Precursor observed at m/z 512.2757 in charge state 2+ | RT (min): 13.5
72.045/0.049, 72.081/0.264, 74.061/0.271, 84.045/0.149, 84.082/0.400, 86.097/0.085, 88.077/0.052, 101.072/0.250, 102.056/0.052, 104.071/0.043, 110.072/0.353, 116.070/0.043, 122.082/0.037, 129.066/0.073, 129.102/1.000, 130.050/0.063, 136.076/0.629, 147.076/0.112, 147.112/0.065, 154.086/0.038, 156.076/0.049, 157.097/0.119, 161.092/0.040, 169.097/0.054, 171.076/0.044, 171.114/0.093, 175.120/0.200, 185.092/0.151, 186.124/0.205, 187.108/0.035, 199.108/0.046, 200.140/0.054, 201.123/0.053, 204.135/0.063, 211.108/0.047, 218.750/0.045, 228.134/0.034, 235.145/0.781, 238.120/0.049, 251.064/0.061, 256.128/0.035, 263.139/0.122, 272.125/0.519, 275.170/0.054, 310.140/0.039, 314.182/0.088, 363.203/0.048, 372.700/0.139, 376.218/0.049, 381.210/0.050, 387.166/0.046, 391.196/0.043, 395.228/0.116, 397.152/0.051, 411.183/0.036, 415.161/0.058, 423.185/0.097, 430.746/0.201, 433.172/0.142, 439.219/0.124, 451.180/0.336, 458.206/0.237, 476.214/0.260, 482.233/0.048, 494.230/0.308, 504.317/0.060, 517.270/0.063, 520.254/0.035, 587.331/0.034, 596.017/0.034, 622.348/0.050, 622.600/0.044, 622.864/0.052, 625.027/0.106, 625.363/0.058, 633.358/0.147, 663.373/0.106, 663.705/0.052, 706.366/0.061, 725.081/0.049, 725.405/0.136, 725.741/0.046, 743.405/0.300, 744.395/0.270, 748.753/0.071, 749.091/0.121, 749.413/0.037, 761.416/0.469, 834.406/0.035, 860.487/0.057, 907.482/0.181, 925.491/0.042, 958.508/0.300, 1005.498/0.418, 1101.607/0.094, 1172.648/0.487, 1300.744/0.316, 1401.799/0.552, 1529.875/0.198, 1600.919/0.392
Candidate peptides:
1. YVQEKTAGK: 99%
Modifications: none
Mass error: -2.7 ppm
Intensity explained: 42%
Source protein: Ceramide transfer protein (CERT1, Q9Y5P4)
Position in protein: 612-620
Taxon: Homo sapiens
Measured neutral mass: 1022.537 Da
Assignments: [(147.112, "y1"), (204.135, "y2"), (275.170, "y3"), (376.218, "y4"), (504.317, "y5"), (633.358, "y6"), (761.416, "y7"), (381.210, "y7++"), (860.487, "y8"), (430.746, "y8++"), (263.139, "b2"), (391.196, "b3"), (439.219, "b8++"), (129.102, "y1-H2O"), (186.124, "y2-H2O"), (187.108, "y2-NH3"), (743.405, "y7-H2O"), (744.395, "y7-NH3"), (372.700, "y7-NH3++"), (235.145, "a2"), (363.203, "a3"), (72.081, "V immonium"), (74.061, "T immonium"), (84.045, "E-H2O immonium"), (84.082, "K-NH3 immonium"), (101.072, "Q immonium"), (102.056, "E immonium"), (136.076, "Y immonium")]

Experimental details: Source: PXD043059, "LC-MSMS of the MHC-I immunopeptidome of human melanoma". The material is from Homo sapiens. Sample details: extract: MHC class I immunoprecipitated peptides. These peptides were analyzed without prior protease digestion. The experiment used orbitrap as its mass spectrometer.